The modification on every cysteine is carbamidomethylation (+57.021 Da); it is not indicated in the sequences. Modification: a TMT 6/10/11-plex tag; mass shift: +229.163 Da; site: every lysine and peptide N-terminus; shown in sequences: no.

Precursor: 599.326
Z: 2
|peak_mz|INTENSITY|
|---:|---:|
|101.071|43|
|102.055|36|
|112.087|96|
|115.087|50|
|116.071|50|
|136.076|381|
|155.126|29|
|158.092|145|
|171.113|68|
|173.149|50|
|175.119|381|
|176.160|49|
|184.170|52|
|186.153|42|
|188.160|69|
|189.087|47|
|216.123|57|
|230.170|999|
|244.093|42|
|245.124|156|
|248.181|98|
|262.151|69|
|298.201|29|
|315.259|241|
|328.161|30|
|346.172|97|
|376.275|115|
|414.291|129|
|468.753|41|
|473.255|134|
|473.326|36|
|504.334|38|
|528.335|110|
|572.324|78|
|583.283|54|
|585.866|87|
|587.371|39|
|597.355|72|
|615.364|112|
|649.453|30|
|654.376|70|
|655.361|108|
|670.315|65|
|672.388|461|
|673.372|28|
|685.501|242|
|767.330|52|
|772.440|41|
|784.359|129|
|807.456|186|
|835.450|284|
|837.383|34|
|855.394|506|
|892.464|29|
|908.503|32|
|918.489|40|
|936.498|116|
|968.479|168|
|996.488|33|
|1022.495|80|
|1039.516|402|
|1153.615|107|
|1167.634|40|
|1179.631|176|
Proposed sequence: IANSGYTSR
Chance of being right: 99%
Lower-ranked matches: nothing close
Chemical formula: C48[13C]4H85N14[15N]O17
Calculated monoisotopic mass: 1196.6352 Da
Explained intensity: 66%
Backbone bonds with an ion: 8 of 8
Order taken from the database: none
Peak assignments: 230.170 cleaved tag, 855.394 y8+, 672.388 b5+, 136.076 Y immonium, 175.119 y1+, 835.450 b6+, 315.259 a1+, 807.456 a6+, 245.124 y2-NH3+, 158.092 y1-NH3+, 414.291 b2+, 784.359 y7+, 936.498 b7+, 615.364 b4+, 528.335 b3+, 655.361 b5-NH3+, 346.172 y3-NH3+, 112.087 R-NH3 immonium, 597.355 b4-H2O+, 654.376 b5-H2O+, 262.151 y2+, 670.315 y6+, 583.283 y5+, 767.330 y7-NH3+, 189.087 internal TS, 918.489 b7-H2O+, 587.371 a4+, 837.383 y8-H2O+, 908.503 a7+

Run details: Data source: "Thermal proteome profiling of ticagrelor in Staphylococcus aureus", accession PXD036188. The analysed material came from Staphylococcus aureus. The digest was prepared with trypsin. Note that the instrument was Q Exactive.